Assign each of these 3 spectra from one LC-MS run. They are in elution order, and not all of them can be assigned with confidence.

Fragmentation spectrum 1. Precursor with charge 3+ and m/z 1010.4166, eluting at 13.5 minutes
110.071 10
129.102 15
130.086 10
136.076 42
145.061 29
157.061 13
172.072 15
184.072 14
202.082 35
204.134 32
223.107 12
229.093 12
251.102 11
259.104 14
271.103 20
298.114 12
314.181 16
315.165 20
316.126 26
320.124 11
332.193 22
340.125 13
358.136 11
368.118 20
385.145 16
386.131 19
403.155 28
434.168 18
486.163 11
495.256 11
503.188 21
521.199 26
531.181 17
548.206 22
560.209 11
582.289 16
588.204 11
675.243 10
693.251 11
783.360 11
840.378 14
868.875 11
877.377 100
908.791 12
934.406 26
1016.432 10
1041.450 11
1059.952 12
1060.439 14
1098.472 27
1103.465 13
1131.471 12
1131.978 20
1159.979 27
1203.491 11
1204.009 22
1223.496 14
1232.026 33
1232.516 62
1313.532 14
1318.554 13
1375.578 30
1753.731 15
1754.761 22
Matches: {"SGGNSYGSGGSSYNPGSHGGYGGGSGGGSSYQGK isolated at M+1": "99%"}
Intensity explained: 69%; Protein match: Interleukin enhancer-binding factor 3 (PAL_GLEAN10002415, L5L332); Location: 813-846; Precursor neutral mass: 3028.228 Da (M+1 peak)
Peak annotations:
110.071 10 imm H
129.102 15 y1-H2O
130.086 10 y1-NH3
136.076 42 imm Y
145.061 29 b2
157.061 13 unknown
172.072 15 internal GN
184.072 14 b3-H2O
202.082 35 b3
204.134 32 y2
223.107 12 internal SY-CO
229.093 12 internal GGN
251.102 11 internal SY
259.104 14 internal GNS
271.103 20 unknown
298.114 12 b4-H2O
314.181 16 y3-H2O
315.165 20 y3-NH3
316.126 26 b4
320.124 11 unknown
332.193 22 y3
340.125 13 unknown
358.136 11 unknown
368.118 20 unknown
385.145 16 b5-H2O
386.131 19 b5-NH3
403.155 28 b5
434.168 18 unknown
486.163 11 unknown
495.256 11 y4
503.188 21 unknown
521.199 26 unknown
531.181 17 unknown
548.206 22 b6-H2O
560.209 11 unknown
582.289 16 y5
588.204 11 unknown
675.243 10 unknown
693.251 11 b8-NH3
783.360 11 y8
840.378 14 y9
868.875 11 y20-NH3++
877.377 100 y20++
908.791 12 unknown
934.406 26 y21++
1016.432 10 unknown
1041.450 11 y12
1059.952 12 unknown
1060.439 14 unknown
1098.472 27 y13
1103.465 13 unknown
1131.471 12 y25++
1131.978 20 y25++ isotope
1159.979 27 y26++
1203.491 11 y27++
1204.009 22 unknown
1223.496 14 y28-NH3++
1232.026 33 y28++
1232.516 62 unknown
1313.532 14 y29++
1318.554 13 y15
1375.578 30 y16
1753.731 15 y20
1754.761 22 unknown

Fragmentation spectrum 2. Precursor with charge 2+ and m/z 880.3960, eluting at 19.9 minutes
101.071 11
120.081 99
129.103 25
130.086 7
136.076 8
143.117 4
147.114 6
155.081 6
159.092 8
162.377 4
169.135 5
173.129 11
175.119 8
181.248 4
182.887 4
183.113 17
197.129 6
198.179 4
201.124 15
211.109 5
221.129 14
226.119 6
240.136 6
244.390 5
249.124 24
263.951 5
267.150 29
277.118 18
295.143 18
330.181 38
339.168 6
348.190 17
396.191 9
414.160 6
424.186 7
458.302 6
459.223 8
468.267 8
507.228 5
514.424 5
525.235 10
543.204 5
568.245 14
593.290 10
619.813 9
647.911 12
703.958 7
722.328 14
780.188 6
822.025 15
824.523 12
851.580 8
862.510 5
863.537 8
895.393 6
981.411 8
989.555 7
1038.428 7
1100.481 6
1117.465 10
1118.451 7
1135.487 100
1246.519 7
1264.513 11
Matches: {"VTFFEPGSGDESGTSNK isolated at M+1": "98%"}
Intensity explained: 71%; Protein match: Double-stranded RNA-binding protein Staufen homolog 1 (PAL_GLEAN10024452, L5K0J5); Location: 477-493; Precursor neutral mass: 1758.777 Da (M+1 peak)
Peak annotations:
101.071 11 unknown
120.081 99 imm F
129.103 25 y1-H2O
130.086 7 y1-NH3
136.076 8 unknown
143.117 4 unknown
147.114 6 y1
155.081 6 internal PG
159.092 8 unknown
162.377 4 unknown
169.135 5 unknown
173.129 11 a2
175.119 8 unknown
181.248 4 unknown
182.887 4 unknown
183.113 17 b2-H2O
197.129 6 unknown
198.179 4 unknown
201.124 15 b2
211.109 5 unknown
221.129 14 internal TF-CO
226.119 6 unknown
240.136 6 unknown
244.390 5 unknown
249.124 24 internal TF
263.951 5 unknown
267.150 29 internal FF-CO
277.118 18 internal FE
295.143 18 internal FF
330.181 38 b3-H2O
339.168 6 unknown
348.190 17 b3
396.191 9 internal TFF
414.160 6 internal PGSGD
424.186 7 internal FFE
458.302 6 unknown
459.223 8 unknown
468.267 8 unknown
507.228 5 unknown
514.424 5 unknown
525.235 10 internal TFFE
543.204 5 internal PGSGDE
568.245 14 y12++
593.290 10 y6
619.813 9 unknown
647.911 12 unknown
703.958 7 unknown
722.328 14 y7
780.188 6 unknown
822.025 15 unknown
824.523 12 unknown
851.580 8 unknown
862.510 5 unknown
863.537 8 unknown
895.393 6 unknown
981.411 8 y10
989.555 7 unknown
1038.428 7 y11
1100.481 6 unknown
1117.465 10 y12-H2O
1118.451 7 y12-NH3
1135.487 100 y12
1246.519 7 y13-H2O
1264.513 11 y13

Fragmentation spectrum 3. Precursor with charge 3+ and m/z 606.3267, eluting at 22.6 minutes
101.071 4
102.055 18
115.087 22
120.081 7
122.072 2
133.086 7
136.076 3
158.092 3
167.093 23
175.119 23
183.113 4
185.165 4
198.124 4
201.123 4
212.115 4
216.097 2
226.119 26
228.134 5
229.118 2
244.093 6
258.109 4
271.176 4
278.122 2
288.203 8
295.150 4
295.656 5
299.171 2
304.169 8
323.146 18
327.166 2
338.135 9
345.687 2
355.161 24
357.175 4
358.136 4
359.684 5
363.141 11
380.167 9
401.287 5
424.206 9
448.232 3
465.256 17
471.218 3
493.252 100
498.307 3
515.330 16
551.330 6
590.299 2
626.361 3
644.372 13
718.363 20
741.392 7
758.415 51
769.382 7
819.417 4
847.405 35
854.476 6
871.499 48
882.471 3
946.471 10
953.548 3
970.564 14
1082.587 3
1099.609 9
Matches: {"[Carbamidomethyl]-HQGLPQEVLNENLLR": "40%", "H[Carbamidomethyl]QGLPQEVLNENLLR": "35%"}
Precursor neutral mass: 1815.958 Da
Peak annotations (first sequence):
101.071 4 imm Q
102.055 18 imm E
115.087 22 unknown
120.081 7 unknown
122.072 2 unknown
133.086 7 unknown
136.076 3 unknown
158.092 3 y1-NH3
167.093 23 a1
175.119 23 y1
183.113 4 unknown
185.165 4 unknown
198.124 4 internal PQ-CO
201.123 4 internal EV-CO
212.115 4 unknown
216.097 2 internal NE-CO
226.119 26 internal PQ
228.134 5 internal LN
229.118 2 internal EV
244.093 6 internal NE
258.109 4 internal QE
271.176 4 y2-NH3
278.122 2 unknown
288.203 8 y2
295.150 4 a2
295.656 5 b5++
299.171 2 internal QGL
304.169 8 unknown
323.146 18 b2
327.166 2 unknown
338.135 9 unknown
345.687 2 unknown
355.161 24 internal PQE
357.175 4 internal QEV
358.136 4 internal NEN
359.684 5 b6++
363.141 11 b3-NH3
380.167 9 b3
401.287 5 y3
424.206 9 b7++
448.232 3 unknown
465.256 17 a4
471.218 3 internal LNEN
493.252 100 b4
498.307 3 y4-NH3
515.330 16 y4
551.330 6 unknown
590.299 2 b5
626.361 3 y5-H2O
644.372 13 y5
718.363 20 b6
741.392 7 y6-NH3
758.415 51 y6
769.382 7 unknown
819.417 4 unknown
847.405 35 b7
854.476 6 y7-NH3
871.499 48 y7
882.471 3 unknown
946.471 10 b8
953.548 3 y8-NH3
970.564 14 y8
1082.587 3 y9-NH3
1099.609 9 y9

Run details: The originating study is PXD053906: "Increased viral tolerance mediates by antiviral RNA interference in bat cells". Derived from Pteropus alecto. The study asks whether bat cells use antiviral RNA interference and how Dicer and pattern-recognition receptors such as RIG-I engage viral double-stranded RNA. Bat kidney cells (PaKi) were infected with Sindbis virus, and dsRNA-bound proteins were pulled down with the J2 anti-dsRNA antibody or control IgG, in triplicate, for proteomic comparison. Conditions of this sample: strain: PaKi (bat kidney cell line); material: cell lysate immunoprecipitate; treatment: Sindbis virus (SINV-GFP) infection; dose: MOI 0.5; time: 24 h post infection; extract: J2 anti-dsRNA antibody pull-down. Protein cleavage by trypsin. Instrument: Q Exactive HF (fragmentation by HCD).